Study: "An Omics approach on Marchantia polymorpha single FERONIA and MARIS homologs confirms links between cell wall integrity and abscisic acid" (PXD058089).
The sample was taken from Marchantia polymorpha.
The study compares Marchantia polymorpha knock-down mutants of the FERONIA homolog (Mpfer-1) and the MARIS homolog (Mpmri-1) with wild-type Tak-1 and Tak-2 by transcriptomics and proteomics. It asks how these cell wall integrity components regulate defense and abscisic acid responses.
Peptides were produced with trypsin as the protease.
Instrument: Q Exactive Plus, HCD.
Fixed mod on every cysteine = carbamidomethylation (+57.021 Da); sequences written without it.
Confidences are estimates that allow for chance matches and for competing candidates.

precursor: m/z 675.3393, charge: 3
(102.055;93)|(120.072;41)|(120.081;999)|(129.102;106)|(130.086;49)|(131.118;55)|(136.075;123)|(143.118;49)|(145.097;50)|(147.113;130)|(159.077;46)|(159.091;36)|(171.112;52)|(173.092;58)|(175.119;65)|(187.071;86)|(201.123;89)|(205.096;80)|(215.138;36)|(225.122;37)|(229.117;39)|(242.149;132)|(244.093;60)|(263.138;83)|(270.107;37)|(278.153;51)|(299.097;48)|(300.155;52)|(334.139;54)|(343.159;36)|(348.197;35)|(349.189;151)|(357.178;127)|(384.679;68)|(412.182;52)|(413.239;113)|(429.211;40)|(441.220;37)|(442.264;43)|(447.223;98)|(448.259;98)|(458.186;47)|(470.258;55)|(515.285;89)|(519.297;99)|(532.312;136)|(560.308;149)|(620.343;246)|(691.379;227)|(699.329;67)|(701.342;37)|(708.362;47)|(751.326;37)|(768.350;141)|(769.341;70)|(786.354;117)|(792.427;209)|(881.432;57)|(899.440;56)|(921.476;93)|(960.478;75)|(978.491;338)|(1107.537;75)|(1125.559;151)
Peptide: IQDINDSLFGETATAVAMK (confident)
Modifications: none
Monoisotopic mass: 2022.9932 Da
Share of listed intensity explained: 78%
Bonds covered: 16 of 18
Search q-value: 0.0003
Protein: Tim44-like domain-containing protein (AXG93_4605s1260, A0A176WM79)
Measured neutral mass: 2022.996 Da
Order not shown by the fragments: I1-Q2, N5-D6
Fragment assignments: Imm-E 102.055 | Imm-F 120.081 | y1-H2O 129.102 | y1-NH3 130.086 | internal AV-CO 143.118 | internal TA-CO 145.097 | y1 147.113 | internal GE-CO 159.077 | internal AV 171.112 | internal TA 173.092 | internal GE 187.071 | internal SL 201.123 | internal FG 205.096 | b2-NH3 225.122 | internal DI 229.117 | b2 242.149 | internal QD 244.093 | y2 278.153 | internal FGE 334.139 | internal DIN 343.159 | y3 349.189 | b3 357.178 | a4 442.264 | internal LFGE 447.223 | y4 448.259 | internal DIND 458.186 | b4 470.258 | y5 519.297 | y6 620.343 | y7 691.379 | b6 699.329 | b7-H2O 768.350 | b7-NH3 769.341 | b7 786.354 | y8 792.427 | b8-H2O 881.432 | b8 899.440 | y9 921.476 | y10-H2O 960.478 | y10 978.491 | y11-H2O 1107.537 | y11 1125.559